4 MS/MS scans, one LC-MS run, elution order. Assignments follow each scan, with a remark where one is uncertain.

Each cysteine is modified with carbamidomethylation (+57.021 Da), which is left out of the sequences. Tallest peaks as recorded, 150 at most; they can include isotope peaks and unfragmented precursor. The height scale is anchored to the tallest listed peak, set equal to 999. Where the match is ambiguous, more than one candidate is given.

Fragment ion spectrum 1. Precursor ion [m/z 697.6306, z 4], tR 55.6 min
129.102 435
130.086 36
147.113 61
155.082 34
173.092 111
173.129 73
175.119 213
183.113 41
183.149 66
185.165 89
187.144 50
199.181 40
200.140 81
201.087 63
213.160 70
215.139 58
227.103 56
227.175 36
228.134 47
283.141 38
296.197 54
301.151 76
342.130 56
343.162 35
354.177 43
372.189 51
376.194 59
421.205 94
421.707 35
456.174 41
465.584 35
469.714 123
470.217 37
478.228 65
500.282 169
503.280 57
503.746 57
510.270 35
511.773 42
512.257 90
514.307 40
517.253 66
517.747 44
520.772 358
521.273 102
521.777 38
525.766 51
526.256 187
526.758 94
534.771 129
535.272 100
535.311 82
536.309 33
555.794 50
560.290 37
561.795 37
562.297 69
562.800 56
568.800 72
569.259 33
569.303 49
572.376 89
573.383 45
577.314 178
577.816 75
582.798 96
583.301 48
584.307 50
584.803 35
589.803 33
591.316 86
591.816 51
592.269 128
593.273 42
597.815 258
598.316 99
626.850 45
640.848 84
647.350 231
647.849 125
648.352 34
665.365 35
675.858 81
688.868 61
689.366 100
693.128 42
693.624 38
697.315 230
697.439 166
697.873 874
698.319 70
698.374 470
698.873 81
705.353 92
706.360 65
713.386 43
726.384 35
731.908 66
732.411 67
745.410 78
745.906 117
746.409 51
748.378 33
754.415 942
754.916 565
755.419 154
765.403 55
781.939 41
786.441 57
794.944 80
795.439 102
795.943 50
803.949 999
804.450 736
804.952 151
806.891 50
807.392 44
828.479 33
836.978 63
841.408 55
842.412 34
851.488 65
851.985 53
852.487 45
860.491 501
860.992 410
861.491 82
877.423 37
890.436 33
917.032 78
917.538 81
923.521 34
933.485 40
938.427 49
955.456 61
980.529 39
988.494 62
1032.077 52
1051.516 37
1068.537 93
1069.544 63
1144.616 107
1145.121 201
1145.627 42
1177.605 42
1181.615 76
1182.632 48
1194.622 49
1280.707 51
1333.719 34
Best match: KGDAKPEDNLLVLTVATKETEGFRR
Chance of being right: 99%
Chemical formula: C121H203N35O40 | Calculated mass: 2786.4927 Da | Intensity explained: 64% | Taxon: Homo sapiens | Order taken from the database: K1-D3, P6-E7, K18-E19, T20-E21, G22-R24
Interpreted peaks: 803.949 -> y14^2, 754.415 -> y13^2, 804.450 -> y14^2 M+1, 754.916 -> y13^2 M+1, 860.491 -> y15^2, 860.992 -> y15^2 M+1, 597.815 -> y10^2, 647.350 -> y11^2, 175.119 -> y1, 1145.121 -> y20^2 M+1, 526.256 -> b10-17^2, 500.282 -> b5, 755.419 -> y13^2 M+2, 804.952 -> y14^2 M+2, 534.771 -> b10^2, 647.849 -> y11^2 M+1, 469.714 -> b9-17^2, 745.906 -> y13-17^2, 173.092 -> int AT, 1144.616 -> y20^2, 795.439 -> y14-17^2, 535.272 -> b10^2 M+1, 689.366 -> y12-17^2, 598.316 -> y10^2 M+1, 582.798 -> b11-17^2, 526.758 -> b10-17^2 M+1, 421.205 -> b8^2, 1068.537 -> b10, 185.165 -> int LV-28, 591.316 -> b11^2, 640.848 -> b12^2, 861.491 -> y15^2 M+2, 535.311 -> y4, 917.538 -> y16^2 M+1, 200.140 -> int AK, 794.944 -> y14-18^2, 917.032 -> y16^2, 745.410 -> y13-18^2, 301.151 -> b3, 1181.615 -> b11, 213.160 -> int LV, 562.297 -> y9^2, 478.228 -> b9^2, 851.488 -> y15-18^2, 1069.544 -> b10 M+1, 688.868 -> b13-17^2, 955.456 -> b9, 215.139 -> int LT, 503.280 -> y13^3, 227.103 -> int PE, 342.130 -> int PED, 562.800 -> y9^2 M+1, 765.403 -> y6, 841.408 -> b8, 851.985 -> y15-18^2 M+1, 372.189 -> b4, 746.409 -> y13-17^2 M+1, 591.816 -> b11^2 M+1, 525.766 -> b10-18^2, 187.144 -> int LT-28, 795.943 -> y14-17^2 M+1, 938.427 -> b9-17, 1194.622 -> y10, 583.301 -> b11-17^2 M+1, 228.134 -> int NL, 852.487 -> y15-18^2 M+2, 354.177 -> b4-18, 1145.627 -> y20^2 M+2, 693.128 -> p-18^4, 1177.605 -> y10-17, 511.773 -> y8^2, 456.174 -> int PEDN, 199.181 -> int LL-28, 283.141 -> b3-18, 877.423 -> y7-17, 1051.516 -> b10-17, 470.217 -> b9-17^2 M+1, 227.175 -> int LL, 465.584 -> y12^3, 726.384 -> b7, 421.707 -> b8^2 M+1, 343.162 -> int DNL, 842.412 -> b8 M+1, 648.352 -> y11^2 M+2, 155.082 -> int AT-18, 569.259 -> int PEDNL, 748.378 -> y6-17

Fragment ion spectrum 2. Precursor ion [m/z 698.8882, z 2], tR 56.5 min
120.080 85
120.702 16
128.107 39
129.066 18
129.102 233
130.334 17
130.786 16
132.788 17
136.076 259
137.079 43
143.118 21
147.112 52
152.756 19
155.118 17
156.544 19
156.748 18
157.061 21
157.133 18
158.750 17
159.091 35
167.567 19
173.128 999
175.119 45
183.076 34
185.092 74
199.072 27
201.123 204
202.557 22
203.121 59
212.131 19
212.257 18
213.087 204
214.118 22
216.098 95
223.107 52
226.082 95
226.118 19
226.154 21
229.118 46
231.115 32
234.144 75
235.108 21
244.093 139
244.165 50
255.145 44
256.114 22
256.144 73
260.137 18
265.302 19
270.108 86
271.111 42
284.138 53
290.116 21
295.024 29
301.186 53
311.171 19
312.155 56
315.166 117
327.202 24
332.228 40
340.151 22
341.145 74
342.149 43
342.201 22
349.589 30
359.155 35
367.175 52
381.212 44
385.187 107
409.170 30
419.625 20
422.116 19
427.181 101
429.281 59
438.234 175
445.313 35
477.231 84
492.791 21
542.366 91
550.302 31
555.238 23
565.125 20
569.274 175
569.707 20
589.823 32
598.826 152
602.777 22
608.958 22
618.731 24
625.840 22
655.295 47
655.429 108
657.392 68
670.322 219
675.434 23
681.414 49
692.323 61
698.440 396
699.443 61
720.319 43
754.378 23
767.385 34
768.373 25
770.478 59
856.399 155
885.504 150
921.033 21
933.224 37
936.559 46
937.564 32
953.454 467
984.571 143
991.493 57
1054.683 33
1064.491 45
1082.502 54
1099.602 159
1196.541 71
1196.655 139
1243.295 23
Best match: SIPDVDLDLKGPK
Chance of being right: 50%
Alternatives: SLPDVDLDLKGPK (prob. 50%)
The I/L forms fit the peaks equally well.
Interpreted peaks, taking the likeliest candidate: 173.128 -> a2, 129.102 -> y1-18, 201.123 -> b2, 1099.602 -> y10, 598.826 -> y11^2, 885.504 -> y8, 984.571 -> y9, 1196.655 -> y11, 427.181 -> int PDVD, 542.366 -> y5, 657.392 -> y6, 770.478 -> y7, 429.281 -> y4, 312.155 -> int PDV, 301.186 -> y3, 147.112 -> y1, 244.165 -> y2, 655.295 -> int PDVDLD, 589.823 -> y11-18^2, 550.302 -> y10^2, 625.840 -> b12^2, 342.201 -> int LDL, 492.791 -> y9^2, 226.154 -> y2-18
Likely interfering peptide: TVNEPWTMGFSK (2+, m/z 698.83): 234.144 -> y2, 315.166 -> b3, 381.212 -> y3, 438.234 -> y4, 569.274 -> y5, 670.322 -> y6, 856.399 -> y7, 953.454 -> y8, 1082.502 -> y9, 1196.541 -> y10

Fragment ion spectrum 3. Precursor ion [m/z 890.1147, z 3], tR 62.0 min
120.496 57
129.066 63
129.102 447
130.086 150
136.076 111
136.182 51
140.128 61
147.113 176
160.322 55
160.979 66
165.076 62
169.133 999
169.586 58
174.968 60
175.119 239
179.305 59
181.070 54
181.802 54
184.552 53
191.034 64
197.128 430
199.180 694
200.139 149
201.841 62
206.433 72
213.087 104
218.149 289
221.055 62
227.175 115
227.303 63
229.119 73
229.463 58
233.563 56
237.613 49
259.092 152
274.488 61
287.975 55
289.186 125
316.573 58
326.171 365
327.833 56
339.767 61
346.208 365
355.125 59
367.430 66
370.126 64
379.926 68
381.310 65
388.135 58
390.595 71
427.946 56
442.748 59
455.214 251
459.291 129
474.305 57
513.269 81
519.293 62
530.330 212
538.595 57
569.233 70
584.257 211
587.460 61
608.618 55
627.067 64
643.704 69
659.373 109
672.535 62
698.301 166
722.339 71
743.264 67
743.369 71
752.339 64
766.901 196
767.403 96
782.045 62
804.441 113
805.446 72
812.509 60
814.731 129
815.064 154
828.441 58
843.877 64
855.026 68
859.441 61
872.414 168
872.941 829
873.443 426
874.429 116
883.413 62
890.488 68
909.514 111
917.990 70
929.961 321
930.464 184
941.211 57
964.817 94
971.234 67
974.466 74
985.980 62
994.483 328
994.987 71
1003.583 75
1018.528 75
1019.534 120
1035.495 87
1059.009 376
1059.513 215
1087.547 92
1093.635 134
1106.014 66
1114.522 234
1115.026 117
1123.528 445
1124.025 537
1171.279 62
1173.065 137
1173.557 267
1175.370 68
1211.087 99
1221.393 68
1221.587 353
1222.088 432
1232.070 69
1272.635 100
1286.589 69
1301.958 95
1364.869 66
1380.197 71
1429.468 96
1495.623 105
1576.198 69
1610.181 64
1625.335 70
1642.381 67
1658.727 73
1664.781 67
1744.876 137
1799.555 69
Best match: IIPVEEENPDFWNRQAAEALGAAK
Chance of being right: 99%
Chemical formula: C119H182N32O38 | Calculated mass: 2667.3293 Da | Intensity explained: 54% | Taxon: Homo sapiens | Order taken from the database: P9-D10, F11-A17
Interpreted peaks: 872.941 -> y16^2, 199.180 -> a2, 1124.025 -> y20^2 M+1, 129.102 -> y1-18, 1123.528 -> y20^2, 1222.088 -> y22^2 M+1, 873.443 -> y16^2 M+1, 1059.009 -> y19^2, 326.171 -> int PVE, 346.208 -> y4, 1221.587 -> y22^2, 994.483 -> y18^2, 929.961 -> y17^2, 218.149 -> y2, 1173.557 -> y21^2 M+1, 455.214 -> int PVEE, 1114.522 -> y20-18^2, 1059.513 -> y19^2 M+1, 530.330 -> y6, 584.257 -> int PVEEE, 766.901 -> y14^2, 930.464 -> y17^2 M+1, 147.113 -> y1, 698.301 -> int PVEEEN, 815.064 -> y22^3 M+1, 130.086 -> y1-17, 200.139 -> y2-18, 1744.876 -> y16, 1173.065 -> y21^2, 459.291 -> y5, 814.731 -> y22^3, 289.186 -> y3, 1115.026 -> y20-18^2 M+1, 227.175 -> b2, 659.373 -> y7, 767.403 -> y14^2 M+1, 994.987 -> y18^2 M+1, 370.126 -> int EEE-18, 985.980 -> y18-17^2, 388.135 -> int EEE

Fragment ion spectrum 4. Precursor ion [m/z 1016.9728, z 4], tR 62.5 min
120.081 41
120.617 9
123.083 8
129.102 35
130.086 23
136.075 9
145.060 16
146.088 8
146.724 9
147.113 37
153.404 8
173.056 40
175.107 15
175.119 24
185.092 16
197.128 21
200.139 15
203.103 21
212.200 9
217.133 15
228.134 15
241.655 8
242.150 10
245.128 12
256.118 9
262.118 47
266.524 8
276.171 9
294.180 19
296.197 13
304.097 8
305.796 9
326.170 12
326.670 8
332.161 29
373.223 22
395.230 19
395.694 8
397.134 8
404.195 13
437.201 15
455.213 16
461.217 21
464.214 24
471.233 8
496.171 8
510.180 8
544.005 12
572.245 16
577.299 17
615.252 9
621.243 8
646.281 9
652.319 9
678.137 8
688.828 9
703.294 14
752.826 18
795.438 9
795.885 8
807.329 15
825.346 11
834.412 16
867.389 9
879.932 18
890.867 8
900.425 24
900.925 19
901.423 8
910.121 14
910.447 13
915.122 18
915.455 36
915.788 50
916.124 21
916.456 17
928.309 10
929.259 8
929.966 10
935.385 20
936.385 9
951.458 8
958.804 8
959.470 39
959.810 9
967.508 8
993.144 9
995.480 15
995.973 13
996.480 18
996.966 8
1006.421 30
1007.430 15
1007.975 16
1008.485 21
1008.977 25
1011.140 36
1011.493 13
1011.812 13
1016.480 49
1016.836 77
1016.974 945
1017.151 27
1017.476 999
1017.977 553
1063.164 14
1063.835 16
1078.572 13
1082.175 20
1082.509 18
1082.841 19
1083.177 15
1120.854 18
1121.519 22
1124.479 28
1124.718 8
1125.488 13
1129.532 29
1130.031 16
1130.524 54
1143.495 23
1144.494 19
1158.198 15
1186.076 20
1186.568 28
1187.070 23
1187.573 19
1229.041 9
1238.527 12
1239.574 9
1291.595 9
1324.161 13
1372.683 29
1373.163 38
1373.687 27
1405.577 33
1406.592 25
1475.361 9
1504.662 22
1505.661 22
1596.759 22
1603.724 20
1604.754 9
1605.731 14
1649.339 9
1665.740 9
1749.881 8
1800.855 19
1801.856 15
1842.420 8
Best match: TTFNIQDGPDFQDRVVNSETPVVVDFHAQWCGPCK picked at isotope +1
Chance of being right: 85%
Chemical formula: C178H263N49O57S2 | Calculated mass: 4062.8629 Da | Intensity explained: 15% | Taxon: Homo sapiens | Order taken from the database: F3-N4, Q6-D7, P9-T20, P21-V22, D25-F26, P33-C34
Interpreted peaks: 120.081 -> Imm-F, 147.113 -> y1, 129.102 -> y1-18, 1405.577 -> y11, 1006.421 -> y8, 332.161 -> b3-18, 1406.592 -> y11 M+1, 464.214 -> b4, 900.425 -> y15^2, 130.086 -> y1-17, 1143.495 -> y9, 1505.661 -> y12 M+1, 1504.662 -> y12, 203.103 -> b2, 461.217 -> y4, 1603.724 -> y13, 935.385 -> y7, 1082.175 -> y28^3, 900.925 -> y15^2 M+1, 1800.855 -> y31^2, 1144.494 -> y9 M+1, 1082.841 -> y28^3 M+2, 1082.509 -> y28^3 M+1, 752.826 -> y12^2, 577.299 -> b5, 185.092 -> b2-18, 572.245 -> y9^2, 175.107 -> a2, 807.329 -> y6, 1007.430 -> y8 M+1, 1083.177 -> y28^3 M+3, 703.294 -> y11^2, 1063.164 -> y27^3, 404.195 -> y3, 296.197 -> int PVV, 936.385 -> y7 M+1, 621.243 -> y5, 901.423 -> y15^2 M+2

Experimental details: The sample under study is from Homo sapiens. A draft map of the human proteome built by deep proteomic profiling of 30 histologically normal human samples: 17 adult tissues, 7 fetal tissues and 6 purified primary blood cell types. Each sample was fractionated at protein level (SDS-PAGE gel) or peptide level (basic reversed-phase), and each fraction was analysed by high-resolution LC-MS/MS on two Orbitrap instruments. Sample details: clinical group: histologically normal; time: fetal; material: ovary; extract: basic reversed-phase peptide fractionation; method: basic reversed-phase fractionation, LTQ Orbitrap Elite; fraction: 20. Fragmented by HCD.